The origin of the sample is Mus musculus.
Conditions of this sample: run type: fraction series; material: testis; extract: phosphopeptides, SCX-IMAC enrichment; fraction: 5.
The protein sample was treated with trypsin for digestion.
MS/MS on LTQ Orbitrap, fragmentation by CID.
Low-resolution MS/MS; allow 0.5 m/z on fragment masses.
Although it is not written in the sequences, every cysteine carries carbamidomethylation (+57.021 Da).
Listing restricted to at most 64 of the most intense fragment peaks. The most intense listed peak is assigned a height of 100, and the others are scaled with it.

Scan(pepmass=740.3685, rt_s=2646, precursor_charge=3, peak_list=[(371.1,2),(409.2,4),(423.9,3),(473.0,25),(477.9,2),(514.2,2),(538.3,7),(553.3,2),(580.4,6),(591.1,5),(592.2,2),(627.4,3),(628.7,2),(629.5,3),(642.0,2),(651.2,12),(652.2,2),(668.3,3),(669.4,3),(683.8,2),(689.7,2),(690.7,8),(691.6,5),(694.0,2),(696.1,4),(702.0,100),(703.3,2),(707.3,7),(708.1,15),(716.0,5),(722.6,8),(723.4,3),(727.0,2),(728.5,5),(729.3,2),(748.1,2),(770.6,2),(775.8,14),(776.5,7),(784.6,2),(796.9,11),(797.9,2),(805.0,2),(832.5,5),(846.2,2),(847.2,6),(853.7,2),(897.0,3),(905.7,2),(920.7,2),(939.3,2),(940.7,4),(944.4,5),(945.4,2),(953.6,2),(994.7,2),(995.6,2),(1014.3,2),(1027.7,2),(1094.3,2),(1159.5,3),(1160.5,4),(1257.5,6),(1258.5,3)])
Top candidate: EPLSSINPQKT(ph)PPVLS(ph)PVR
Estimated confidence: almost certain
Formula: C92H157N25O34P2
Calculated monoisotopic mass: 2218.0800 Da
Precursor mass error: +1.7 ppm
Bond coverage: 6 of 18
From protein: Transcription initiation factor TFIID subunit 3 (Taf3, Q5HZG4)
Position in protein: 214-232
Species: Mus musculus
Measured neutral mass: 2218.084 Da
Residues the ladder does not order: E1-S4, S5-I6, N7-T11, P13-V14, S16-R19
Peak identities: 473.0 (y8++), 708.1 (precursor-H3PO4+++), 775.8 (b14-H2O++), 651.2 (y5+), 796.9 (y13++), 690.7 (y12-H3PO4++), 538.3 (y4+), 1257.5 (b11-H2O+), 847.2 (y7+), 944.4 (y8+), 409.2 (b4-H2O+), 897.0 (y15++), 1258.5 (b11-H2O+ isotope), 945.4 (y8+ isotope), 553.3 (y5-H3PO4+)